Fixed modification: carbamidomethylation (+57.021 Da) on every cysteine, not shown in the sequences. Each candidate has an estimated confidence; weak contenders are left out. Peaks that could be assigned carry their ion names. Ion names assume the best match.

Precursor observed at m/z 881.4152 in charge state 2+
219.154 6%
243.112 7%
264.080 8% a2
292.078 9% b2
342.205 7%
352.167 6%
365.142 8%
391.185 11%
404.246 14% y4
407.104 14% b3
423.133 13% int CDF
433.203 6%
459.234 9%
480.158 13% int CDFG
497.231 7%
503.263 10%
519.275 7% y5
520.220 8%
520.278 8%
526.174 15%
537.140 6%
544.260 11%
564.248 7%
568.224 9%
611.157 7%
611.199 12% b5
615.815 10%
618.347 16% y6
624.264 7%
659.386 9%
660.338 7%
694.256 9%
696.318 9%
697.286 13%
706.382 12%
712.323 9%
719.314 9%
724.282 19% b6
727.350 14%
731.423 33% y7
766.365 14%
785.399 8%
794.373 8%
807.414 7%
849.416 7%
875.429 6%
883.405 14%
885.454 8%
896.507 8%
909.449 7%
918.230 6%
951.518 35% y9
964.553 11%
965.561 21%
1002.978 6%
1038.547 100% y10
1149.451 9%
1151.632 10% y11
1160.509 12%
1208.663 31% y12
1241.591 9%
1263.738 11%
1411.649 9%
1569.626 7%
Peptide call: MCDFGISGYLVDSVAK
Estimated probability: 99%
Modified residues: only the fixed ones | Formula: C77H120N18O25S2 | Calculated monoisotopic mass: 1760.8113 Da | Matched intensity: 43% | Bonds covered: 10 of 15 | Measured neutral mass: 1760.816 Da | Stretches of unproven order: M1-C2, G8-Y9, S13-K16

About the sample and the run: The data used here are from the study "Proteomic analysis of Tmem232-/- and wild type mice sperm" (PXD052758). The sample was obtained from Mus musculus. Cleavage enzyme: trypsin. Analysis was carried out on timsTOF Pro. Fragments with a clear isotope pattern were recalculated as singly charged ions.